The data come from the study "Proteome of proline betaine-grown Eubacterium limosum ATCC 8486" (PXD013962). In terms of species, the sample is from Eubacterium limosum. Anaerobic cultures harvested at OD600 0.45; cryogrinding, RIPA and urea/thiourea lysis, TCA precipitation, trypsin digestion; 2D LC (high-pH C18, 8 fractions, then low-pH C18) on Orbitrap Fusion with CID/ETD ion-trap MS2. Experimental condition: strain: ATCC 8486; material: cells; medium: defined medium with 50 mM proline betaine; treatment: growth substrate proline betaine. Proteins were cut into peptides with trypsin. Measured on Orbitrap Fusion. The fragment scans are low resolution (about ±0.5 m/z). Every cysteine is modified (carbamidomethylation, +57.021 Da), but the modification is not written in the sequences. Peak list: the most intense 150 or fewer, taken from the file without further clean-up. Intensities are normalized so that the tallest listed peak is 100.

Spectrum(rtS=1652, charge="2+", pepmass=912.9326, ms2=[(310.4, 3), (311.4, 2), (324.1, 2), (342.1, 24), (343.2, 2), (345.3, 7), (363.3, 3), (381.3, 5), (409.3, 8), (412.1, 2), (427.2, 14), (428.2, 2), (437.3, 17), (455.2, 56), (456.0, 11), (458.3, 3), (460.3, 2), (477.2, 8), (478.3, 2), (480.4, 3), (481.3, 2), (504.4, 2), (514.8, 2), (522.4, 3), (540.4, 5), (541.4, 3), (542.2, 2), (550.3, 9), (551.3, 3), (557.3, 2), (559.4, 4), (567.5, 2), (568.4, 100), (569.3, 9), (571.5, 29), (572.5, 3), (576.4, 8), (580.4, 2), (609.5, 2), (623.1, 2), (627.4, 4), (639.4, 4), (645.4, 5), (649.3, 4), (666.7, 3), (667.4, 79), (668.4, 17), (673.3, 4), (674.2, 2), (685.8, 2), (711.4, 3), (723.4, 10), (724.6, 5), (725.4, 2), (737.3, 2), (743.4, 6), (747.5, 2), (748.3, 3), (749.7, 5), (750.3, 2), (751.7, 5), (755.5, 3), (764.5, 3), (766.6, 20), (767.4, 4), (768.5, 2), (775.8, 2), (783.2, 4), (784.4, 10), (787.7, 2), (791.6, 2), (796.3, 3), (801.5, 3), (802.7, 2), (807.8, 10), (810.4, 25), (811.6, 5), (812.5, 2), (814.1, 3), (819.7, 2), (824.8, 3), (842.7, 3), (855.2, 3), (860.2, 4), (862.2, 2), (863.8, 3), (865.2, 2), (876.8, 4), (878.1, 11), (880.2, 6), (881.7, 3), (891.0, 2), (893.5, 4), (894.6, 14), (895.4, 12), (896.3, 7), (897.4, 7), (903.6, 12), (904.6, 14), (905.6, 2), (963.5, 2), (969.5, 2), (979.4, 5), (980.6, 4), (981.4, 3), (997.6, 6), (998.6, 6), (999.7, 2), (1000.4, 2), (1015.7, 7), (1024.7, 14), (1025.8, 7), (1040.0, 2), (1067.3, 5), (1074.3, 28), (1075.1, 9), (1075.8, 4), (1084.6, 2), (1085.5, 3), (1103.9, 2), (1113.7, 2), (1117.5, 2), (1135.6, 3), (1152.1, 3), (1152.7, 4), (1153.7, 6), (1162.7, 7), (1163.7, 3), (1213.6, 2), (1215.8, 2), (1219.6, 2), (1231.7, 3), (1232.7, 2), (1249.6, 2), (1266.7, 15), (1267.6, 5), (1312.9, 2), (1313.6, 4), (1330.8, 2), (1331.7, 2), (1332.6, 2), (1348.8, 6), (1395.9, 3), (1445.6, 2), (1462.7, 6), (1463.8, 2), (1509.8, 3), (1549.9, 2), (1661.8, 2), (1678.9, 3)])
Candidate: VSENENQLTSFVNSEK
Estimated probability: 99%
Modified residues: none
Formula: C76H121N21O31
Backbone bonds with an ion: 10 of 15
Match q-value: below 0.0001
Explained peaks:
345.3,y3-18
363.3,y3
460.3,y4-17
477.2,y4
478.3,y4 isotope
576.4,y5
645.4,a6
673.3,b6
723.4,y6
724.6,y6 isotope
784.4,b7-17
801.5,b7
810.4,y7
811.6,y7 isotope
893.5,y8-18
894.6,y8-17
997.6,b9-18
1015.7,b9
1024.7,y9
1025.8,y9 isotope
1084.6,b10-18
1085.5,b10-17
1135.6,y10-17
1152.7,y10
1231.7,b11-18
1266.7,y11
1267.6,y11 isotope
1330.8,b12-18
1331.7,b12-17
1332.6,b12-17 isotope
1348.8,b12
1462.7,b13
1463.8,b13 isotope
1509.8,y13
1661.8,b15-17
1678.9,b15